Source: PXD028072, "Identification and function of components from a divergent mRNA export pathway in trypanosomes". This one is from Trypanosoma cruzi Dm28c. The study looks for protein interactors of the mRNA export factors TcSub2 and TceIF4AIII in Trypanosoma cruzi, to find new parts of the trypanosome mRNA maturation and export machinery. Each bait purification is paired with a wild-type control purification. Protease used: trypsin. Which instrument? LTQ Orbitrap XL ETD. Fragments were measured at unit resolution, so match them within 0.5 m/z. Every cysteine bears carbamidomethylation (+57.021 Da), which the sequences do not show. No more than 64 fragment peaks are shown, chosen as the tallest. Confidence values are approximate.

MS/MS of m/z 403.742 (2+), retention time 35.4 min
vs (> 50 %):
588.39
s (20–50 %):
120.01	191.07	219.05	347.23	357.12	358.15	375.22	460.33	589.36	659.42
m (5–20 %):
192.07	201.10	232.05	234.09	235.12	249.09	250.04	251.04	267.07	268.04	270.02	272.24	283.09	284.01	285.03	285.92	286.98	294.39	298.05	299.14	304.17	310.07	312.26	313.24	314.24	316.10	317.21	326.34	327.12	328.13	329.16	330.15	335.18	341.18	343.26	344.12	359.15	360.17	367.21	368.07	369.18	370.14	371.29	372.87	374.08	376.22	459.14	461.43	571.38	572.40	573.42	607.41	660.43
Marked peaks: 191.07 a2+; 201.10 b2-H2O+; 219.05 b2+; 234.09 y2+; 329.16 b3-H2O+; 330.15 b3-NH3+; 347.23 b3+ or y3+; 460.33 y4+; 461.43 y4+ isotope; 571.38 y5-NH3+; 572.40 y5-NH3+ isotope; 573.42 b5+; 588.39 y5+; 589.36 y5+ isotope; 659.42 y6+
Suggested sequence: FAQLLSK (0.98)
Mods: none; Monoisotopic mass: 805.4698 Da; Cleavages seen: 4 of 6; Protein match: Sterol 14-alpha demethylase (CYP51, Q7Z1V1); Organism: Trypanosoma cruzi; Observed mass: 805.469 Da